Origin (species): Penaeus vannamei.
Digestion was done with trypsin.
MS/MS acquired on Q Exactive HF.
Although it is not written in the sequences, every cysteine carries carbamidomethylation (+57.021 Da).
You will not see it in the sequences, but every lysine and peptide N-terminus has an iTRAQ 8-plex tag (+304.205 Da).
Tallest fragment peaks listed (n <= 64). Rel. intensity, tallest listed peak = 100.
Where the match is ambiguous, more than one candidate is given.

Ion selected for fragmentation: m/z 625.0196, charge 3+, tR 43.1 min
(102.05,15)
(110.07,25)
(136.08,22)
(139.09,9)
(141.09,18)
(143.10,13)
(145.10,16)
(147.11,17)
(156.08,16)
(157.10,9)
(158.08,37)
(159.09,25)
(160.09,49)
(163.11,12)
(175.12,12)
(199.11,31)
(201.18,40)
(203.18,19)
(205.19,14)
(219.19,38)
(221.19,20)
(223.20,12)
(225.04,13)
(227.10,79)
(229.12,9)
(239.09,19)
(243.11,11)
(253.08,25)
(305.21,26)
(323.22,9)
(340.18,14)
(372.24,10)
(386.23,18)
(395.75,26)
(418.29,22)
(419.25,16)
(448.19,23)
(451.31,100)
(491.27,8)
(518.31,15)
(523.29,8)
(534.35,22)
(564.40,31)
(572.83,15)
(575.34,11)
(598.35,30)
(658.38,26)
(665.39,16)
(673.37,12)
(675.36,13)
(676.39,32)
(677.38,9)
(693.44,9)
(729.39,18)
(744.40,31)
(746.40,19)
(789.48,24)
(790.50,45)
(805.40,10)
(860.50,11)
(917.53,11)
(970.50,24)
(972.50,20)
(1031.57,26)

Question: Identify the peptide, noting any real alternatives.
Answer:
1) NVGTIAGNLMM(ox)K | strong, 95%

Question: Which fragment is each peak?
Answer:
451.31 → y1
598.35 → y2
729.39 → y3
419.25 → b1
518.31 → b2
575.34 → b3
676.39 → b4
789.48 → b5
860.50 → b6
917.53 → b7
1031.57 → b8
534.35 → y2-CH4SO
665.39 → y3-CH4SO
658.38 → b4-H2O
243.11 → int AGN
305.21 → whole tag

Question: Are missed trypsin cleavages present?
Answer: Missed cleavages: none.

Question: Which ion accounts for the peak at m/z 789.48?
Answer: m/z 789.48 is b5: the first 5 residues (NVGTI), charge 1+.